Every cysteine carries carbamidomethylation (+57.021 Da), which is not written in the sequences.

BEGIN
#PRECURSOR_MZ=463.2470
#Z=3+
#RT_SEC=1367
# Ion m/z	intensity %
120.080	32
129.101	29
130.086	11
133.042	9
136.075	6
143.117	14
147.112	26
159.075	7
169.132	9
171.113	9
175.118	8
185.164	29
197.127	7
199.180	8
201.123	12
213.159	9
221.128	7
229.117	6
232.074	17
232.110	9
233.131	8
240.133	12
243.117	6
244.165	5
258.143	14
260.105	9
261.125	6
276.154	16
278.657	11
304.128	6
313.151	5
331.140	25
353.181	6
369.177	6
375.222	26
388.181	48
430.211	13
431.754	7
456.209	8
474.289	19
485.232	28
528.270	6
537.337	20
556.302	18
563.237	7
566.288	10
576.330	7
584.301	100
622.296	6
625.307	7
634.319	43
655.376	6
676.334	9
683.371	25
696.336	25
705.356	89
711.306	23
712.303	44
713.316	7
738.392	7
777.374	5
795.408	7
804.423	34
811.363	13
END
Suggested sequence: KSDGPVVACVVEK
Assignment confidence: 0.99
Alternatives: none
Modifications: only the fixed ones
Molecular formula: C59H102N16O20S
Calculated monoisotopic mass: 1386.7177 Da
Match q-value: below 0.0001
Protein match: Uncharacterized protein (C08F8.3, S6FN37)
Position in protein: 12-24
Species: Caenorhabditis elegans
Order not shown by the fragments: K1-G4
Labelled peaks:
y1 147.112
y2 276.154
y3 375.222
y4 474.289
y5 634.319
y6 705.356
y6 2+ 353.181
y7 804.423
b4 388.181
b5 485.232
b5 2+ 243.117
b6 584.301
b7 683.371
y1-H2O 129.101
y1-NH3 130.086
y2-H2O 258.143
b3-H2O 313.151
b6-H2O 566.288
a6 556.302
a7 655.376
internal VA-CO 143.117
internal PV-CO 169.132
internal VA 171.113
internal PV 197.127
internal VE-CO 201.123
internal VE 229.117
internal AC 232.074
internal CV-CO 232.110
internal CV 260.105
internal VAC 331.140
internal DGPV 369.177
internal VVAC 430.211
imm(C(cam)) 133.042

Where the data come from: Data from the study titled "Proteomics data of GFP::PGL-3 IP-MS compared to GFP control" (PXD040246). Sample organism: Caenorhabditis elegans. Sample details: material: embryos; treatment: heat stress (26 °C); extract: GFP-Trap immunoprecipitation. Cleavage enzyme: trypsin. Spectra were recorded on Orbitrap Exploris 480 using HCD fragmentation.